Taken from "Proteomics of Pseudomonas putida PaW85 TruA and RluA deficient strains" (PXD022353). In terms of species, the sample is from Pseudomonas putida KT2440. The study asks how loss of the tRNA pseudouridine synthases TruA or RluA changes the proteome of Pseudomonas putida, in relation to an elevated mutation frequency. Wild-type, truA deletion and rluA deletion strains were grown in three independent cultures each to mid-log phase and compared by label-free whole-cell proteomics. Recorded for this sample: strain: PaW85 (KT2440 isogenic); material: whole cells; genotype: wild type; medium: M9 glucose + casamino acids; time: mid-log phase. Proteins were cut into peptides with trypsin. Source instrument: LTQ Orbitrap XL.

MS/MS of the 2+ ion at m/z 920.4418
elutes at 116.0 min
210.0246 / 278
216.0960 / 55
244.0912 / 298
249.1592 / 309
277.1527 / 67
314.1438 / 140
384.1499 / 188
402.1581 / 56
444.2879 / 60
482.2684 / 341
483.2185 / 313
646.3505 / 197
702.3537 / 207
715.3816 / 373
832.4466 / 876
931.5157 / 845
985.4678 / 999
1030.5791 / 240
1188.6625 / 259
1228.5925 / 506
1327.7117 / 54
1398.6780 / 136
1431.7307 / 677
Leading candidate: NAQQGLGWPADGYPTHK (prob. 0.90)
Modified residues: none; Molecular formula: C82H118N24O25; Calculated mass: 1838.8700 Da; Error: -0.5 ppm; Share of listed intensity explained: 28%; Species: Pseudomonas putida; Order taken from the database: N1-Q3, G5-W8, P9-D11, G12-Y13, P14-K17
Assignments:
210.0246 / 278 ?
216.0960 / 55 ?
244.0912 / 298 internal ADG
249.1592 / 309 ?
277.1527 / 67 ?
314.1438 / 140 b3
384.1499 / 188 ?
402.1581 / 56 ?
444.2879 / 60 ?
482.2684 / 341 y4
483.2185 / 313 ?
646.3505 / 197 ?
702.3537 / 207 y6
715.3816 / 373 ?
832.4466 / 876 ?
931.5157 / 845 ?
985.4678 / 999 y9
1030.5791 / 240 ?
1188.6625 / 259 ?
1228.5925 / 506 ?
1327.7117 / 54 ?
1398.6780 / 136 y13
1431.7307 / 677 ?